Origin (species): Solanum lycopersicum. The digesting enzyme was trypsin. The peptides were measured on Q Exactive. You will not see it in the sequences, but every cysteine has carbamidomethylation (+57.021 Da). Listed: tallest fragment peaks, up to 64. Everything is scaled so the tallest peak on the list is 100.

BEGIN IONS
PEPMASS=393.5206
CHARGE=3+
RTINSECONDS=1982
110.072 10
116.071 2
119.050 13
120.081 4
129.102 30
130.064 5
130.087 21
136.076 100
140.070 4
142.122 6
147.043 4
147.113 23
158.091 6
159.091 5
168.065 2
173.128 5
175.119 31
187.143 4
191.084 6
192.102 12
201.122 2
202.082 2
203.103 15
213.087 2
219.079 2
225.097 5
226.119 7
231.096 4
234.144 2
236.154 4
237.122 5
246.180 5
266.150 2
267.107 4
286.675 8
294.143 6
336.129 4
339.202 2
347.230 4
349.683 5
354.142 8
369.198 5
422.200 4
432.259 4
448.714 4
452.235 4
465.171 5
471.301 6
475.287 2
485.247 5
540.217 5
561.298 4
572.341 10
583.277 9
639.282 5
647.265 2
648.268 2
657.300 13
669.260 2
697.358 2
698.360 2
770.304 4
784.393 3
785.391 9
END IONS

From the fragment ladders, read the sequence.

The precursor at m/z 393.5206 with charge 3+ has a neutral mass of 1177.540 Da.

y ladder, read from the C-terminal end, beginning with water plus a proton (19.018):
y1 147.113: +128.095 = K
y2 246.180: +99.067 = V
y3 432.259: +186.079 = W
y4 561.298: +129.039 = E
y5 698.360: +137.062 = H
y6 785.391: +87.031 = S
MH+ minus the last y ion: 393.16 = a gap of unknown composition

Combined: <gap 393.16>SHEWVK. These steps give only the mass of each gap.

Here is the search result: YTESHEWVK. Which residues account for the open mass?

393.16: YTE, 393.154 by calculation
Whole peptide: calculated 1177.540 Da, measured 1177.540.

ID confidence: very strong
Labelled peaks:
110.072 → imm(H)
129.102 → y1-H2O
130.087 → y1-NH3
136.076 → imm(Y)
147.113 → y1
159.091 → imm(W)
237.122 → a2
246.180 → y2
336.129 → int. ESH-H2O
349.683 → y5²⁺
354.142 → int. ESH
432.259 → y3
448.714 → y7-H2O²⁺
540.217 → int. SHEW
561.298 → y4
698.360 → y5
785.391 → y6